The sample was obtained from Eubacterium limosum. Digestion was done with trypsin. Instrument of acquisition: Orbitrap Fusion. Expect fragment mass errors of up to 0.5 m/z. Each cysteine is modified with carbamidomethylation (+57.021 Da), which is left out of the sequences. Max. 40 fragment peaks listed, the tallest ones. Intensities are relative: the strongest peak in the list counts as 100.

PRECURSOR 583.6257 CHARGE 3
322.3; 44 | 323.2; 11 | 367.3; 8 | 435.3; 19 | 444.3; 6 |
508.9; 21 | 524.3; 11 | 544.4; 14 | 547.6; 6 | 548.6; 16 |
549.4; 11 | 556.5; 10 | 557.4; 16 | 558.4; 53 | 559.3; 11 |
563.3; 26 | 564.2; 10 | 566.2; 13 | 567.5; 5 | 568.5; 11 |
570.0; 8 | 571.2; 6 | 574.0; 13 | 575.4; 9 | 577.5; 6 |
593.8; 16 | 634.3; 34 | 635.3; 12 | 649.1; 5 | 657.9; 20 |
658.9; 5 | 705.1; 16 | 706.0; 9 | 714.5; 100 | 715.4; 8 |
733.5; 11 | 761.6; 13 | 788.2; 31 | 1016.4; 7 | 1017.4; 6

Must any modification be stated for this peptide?
The answer is no.

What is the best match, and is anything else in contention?
GDHEAITYEVAQIFR
ID confidence: 99%

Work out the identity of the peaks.
322.3 y2; 367.3 y6(2+); 435.3 y3; 444.3 b8(2+); 508.9 b9(2+); 558.4 b10(2+); 563.3 y4; 564.2 y4 isotope; 593.8 b11(2+); 634.3 y5; 635.3 y5 isotope; 657.9 b12(2+); 714.5 b13(2+); 733.5 y6; 788.2 b14(2+); 1016.4 b9; 1017.4 b9 isotope